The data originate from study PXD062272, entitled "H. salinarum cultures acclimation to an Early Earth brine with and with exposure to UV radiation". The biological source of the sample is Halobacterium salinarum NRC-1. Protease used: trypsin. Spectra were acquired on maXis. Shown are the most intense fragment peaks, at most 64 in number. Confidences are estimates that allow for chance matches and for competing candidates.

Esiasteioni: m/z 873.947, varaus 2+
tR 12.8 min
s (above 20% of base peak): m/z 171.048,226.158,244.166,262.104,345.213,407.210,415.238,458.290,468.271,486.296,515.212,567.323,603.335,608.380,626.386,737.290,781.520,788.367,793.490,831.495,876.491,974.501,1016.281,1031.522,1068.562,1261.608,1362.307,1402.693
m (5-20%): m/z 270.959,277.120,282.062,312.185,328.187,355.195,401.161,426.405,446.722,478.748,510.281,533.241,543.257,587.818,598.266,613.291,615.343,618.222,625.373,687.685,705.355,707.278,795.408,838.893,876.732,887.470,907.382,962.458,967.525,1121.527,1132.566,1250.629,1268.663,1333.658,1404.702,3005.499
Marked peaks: 244.166 y_2; 345.213 y_3; 458.290 y_4; 626.386 y_6; 887.470 y_8; 974.501 y_9; 1031.522 y_10; 1132.566 y_11; 1261.608 y_12; 486.296 b_5; 615.343 b_6; 1121.527 b_11; 1402.693 b_14; 226.158 y_2-H2O; 328.187 y_3-NH3; 608.380 y_6-H2O; 478.748 y_9-H2O 2+; 967.525 y_10-CH4SO
Candidate peptides:
- STILAETGSNM[+15.9949]PAITPK (prob. 99%)
Mods: oxidation on M11
Elemental formula: C74H127N19O27S
Calculated monoisotopic mass: 1745.8870 Da
Intensity explained: 39%
Backbone bonds with an ion: 9 of 16
Source protein: A-type ATP synthase subunit K (atpK, A0A510N8H7)
Taxon: Halobacterium salinarum
Precursor neutral mass: 1745.879 Da
Order taken from the database: S1-A5, N10-M11, P12-A13, P16-K17